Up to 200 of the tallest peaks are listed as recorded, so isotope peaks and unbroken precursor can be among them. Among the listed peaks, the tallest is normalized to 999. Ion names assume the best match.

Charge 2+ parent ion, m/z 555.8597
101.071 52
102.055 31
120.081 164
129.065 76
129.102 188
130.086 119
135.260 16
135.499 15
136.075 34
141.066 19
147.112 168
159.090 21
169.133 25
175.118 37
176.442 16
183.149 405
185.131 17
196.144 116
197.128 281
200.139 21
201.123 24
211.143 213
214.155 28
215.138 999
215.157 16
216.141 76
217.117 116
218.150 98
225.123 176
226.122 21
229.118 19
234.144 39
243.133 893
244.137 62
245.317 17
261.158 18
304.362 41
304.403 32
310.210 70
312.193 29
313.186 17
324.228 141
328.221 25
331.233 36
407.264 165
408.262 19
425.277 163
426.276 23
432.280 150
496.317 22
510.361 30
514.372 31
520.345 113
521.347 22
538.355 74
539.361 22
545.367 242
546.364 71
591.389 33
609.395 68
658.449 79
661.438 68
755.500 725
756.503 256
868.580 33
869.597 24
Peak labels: 147.112 [y1 +K], 218.150 [y2 +A], 331.233 [y3 +I], 432.280 [y4 +T], 545.367 [y5 +L], 658.449 [y6 +I], 755.500 [y7 +P], 868.580 [y8 +I], 243.133 [b2 +EL], 129.102 [y1-H2O], 130.086 [y1-NH3], 200.139 [y2-H2O], 201.123 [y2-NH3], 225.123 [b2-H2O], 102.055 [a1], 215.138 [a2], 328.221 [a3], 183.149 [internal IP-CO], 211.143 [internal IP], 324.228 [internal LIP], 425.277 [internal PILT], 538.355 [internal PILTI], 609.395 [internal PILTIA], 216.141 [a2 13C], 244.137 [b2 13C], 539.361 [internal PILTI 13C], 756.503 [y7 13C]
Plausible peptides:
1. ELIPILTIAK: 0.50
2. ELIPILTLAK: 0.50

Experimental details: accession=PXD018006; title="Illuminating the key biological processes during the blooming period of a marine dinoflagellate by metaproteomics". The sample was taken from Prorocentrum donghaiense. Conditions of this sample: material: cells (field phytoplankton); setting: coastal sea, dinoflagellate bloom area; extract: tryptic peptides, high-pH reversed-phase fraction. The peptides result from digestion with trypsin. Instrument used: Q Exactive HF. Fragmentation used: HCD.